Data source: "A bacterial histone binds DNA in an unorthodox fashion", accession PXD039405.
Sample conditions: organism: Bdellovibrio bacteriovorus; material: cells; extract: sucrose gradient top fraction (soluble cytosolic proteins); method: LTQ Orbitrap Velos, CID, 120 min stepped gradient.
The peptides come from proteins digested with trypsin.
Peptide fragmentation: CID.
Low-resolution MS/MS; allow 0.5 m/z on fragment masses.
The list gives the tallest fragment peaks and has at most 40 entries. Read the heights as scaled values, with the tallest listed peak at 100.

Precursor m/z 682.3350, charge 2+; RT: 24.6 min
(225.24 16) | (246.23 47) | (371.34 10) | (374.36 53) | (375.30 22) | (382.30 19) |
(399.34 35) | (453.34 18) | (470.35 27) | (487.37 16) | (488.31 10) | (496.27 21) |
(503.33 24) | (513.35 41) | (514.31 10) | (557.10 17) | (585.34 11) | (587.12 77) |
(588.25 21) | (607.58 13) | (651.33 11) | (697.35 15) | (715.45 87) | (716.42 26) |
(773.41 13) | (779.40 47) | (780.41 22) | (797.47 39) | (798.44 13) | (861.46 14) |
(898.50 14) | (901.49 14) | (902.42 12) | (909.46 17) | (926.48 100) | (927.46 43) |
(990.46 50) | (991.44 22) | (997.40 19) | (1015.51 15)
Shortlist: {"RIEADM[Oxidation]EEARK": "99%"}
Molecular formula: C54H94N18O21S
Precursor error: -0.5 ppm
Matched intensity: 32%
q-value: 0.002
Neutral mass: 1362.655 Da
Stretches of unproven order: R1-E3, M6-E7, A9-K11
Assigned peaks:
(225.24 16) = ? | (246.23 47) = ? | (371.34 10) = a3+ | (374.36 53) = y3+ | (375.30 22) = ? | (382.30 19) = b3-NH3+ |
(399.34 35) = b3+ | (453.34 18) = b4-NH3+ | (470.35 27) = b4+ | (487.37 16) = ? | (488.31 10) = ? | (496.27 21) = ? |
(503.33 24) = y4+ | (513.35 41) = ? | (514.31 10) = ? | (557.10 17) = ? | (585.34 11) = b5+ | (587.12 77) = ? |
(588.25 21) = ? | (607.58 13) = ? | (651.33 11) = ? | (697.35 15) = ? | (715.45 87) = ? | (716.42 26) = ? |
(773.41 13) = ? | (779.40 47) = y6+ | (780.41 22) = y6+ iso1 | (797.47 39) = ? | (798.44 13) = ? | (861.46 14) = b7+ |
(898.50 14) = ? | (901.49 14) = ? | (902.42 12) = ? | (909.46 17) = ? | (926.48 100) = ? | (927.46 43) = ? |
(990.46 50) = b8+ | (991.44 22) = b8+ iso1 | (997.40 19) = ? | (1015.51 15) = ?